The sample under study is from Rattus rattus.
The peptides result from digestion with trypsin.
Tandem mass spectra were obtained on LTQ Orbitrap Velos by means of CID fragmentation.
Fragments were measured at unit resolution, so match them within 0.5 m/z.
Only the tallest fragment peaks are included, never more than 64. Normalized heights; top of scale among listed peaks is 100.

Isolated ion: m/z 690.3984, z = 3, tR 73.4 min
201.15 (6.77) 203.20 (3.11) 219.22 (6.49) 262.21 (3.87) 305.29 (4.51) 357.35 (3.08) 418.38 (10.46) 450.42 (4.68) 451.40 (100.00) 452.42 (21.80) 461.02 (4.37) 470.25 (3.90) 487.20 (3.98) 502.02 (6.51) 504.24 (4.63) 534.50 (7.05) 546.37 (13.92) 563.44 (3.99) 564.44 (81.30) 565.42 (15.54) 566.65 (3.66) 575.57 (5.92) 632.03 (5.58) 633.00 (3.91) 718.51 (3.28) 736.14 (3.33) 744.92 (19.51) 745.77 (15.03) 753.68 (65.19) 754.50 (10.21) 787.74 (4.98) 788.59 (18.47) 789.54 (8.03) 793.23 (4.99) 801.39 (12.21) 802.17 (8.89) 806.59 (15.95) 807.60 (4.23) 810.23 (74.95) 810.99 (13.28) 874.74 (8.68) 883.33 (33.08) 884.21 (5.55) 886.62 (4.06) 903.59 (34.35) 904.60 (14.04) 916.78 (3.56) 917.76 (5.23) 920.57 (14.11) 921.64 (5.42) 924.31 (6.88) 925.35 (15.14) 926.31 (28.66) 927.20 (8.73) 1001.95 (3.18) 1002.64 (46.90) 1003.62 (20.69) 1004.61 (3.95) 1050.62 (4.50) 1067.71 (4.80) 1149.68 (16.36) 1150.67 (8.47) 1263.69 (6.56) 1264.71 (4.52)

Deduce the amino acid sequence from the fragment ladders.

A precursor at m/z 690.3984 with charge 3+ means a neutral mass of 2068.173 Da.

For the y series, read from the C-terminus and start from water plus a proton (19.018):
y1 451.40: +432.38 = K(+304.21)
y2 564.44: +113.04 = L/I
y4 806.59: +242.15 = a mass that would fit E + L/I, or N + Q
y5 920.57: +113.98 = N
y6 1067.71: +147.14 = F
MH+ exceeds the last y ion by 1001.47, corresponding to an unresolved gap

Take a proton (1.007) as the start and read the b series from the N-terminus:
b1 418.38: +417.37 = L/I with the terminal +304.21
b2 546.37: +127.99 = Q
b4 788.59: +242.22 = a mass that would fit E + L/I, or N + Q
b5 903.59: +115.00 = D
b6 1002.64: +99.05 = V
b7 1149.68: +147.04 = F
b8 1263.69: +114.01 = N

That gives [iTRAQ8plex]-LQ(242.22 Da)DVFN(242.15 Da)LK[iTRAQ8plex]; these steps do not settle the rest. L = Leu or Ile.

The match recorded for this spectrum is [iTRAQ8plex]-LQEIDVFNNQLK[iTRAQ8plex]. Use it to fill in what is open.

- EI: calculated 242.127, observed 242.22
- NQ: calculated 242.102, observed 242.15
Calculated mass 2068.178 Da; observed 2068.173 Da.

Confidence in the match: 99%
Assignments:
y1: 451.40
y2: 564.44
y4: 806.59
y5: 920.57
y5++: 461.02
y6: 1067.71
y6++: 534.50
b1: 418.38
b2: 546.37
b4: 788.59
b5: 903.59
b6: 1002.64
b6++: 502.02
b7: 1149.68
b8: 1263.69
b10++: 753.68
b11++: 810.23
y6-NH3: 1050.62
b5-NH3: 886.62
y1 isotope: 452.42
y2 isotope: 565.42
y4 isotope: 807.60
b5 isotope: 904.60
y5 isotope: 921.64
b6 isotope: 1003.62
b7 isotope: 1150.67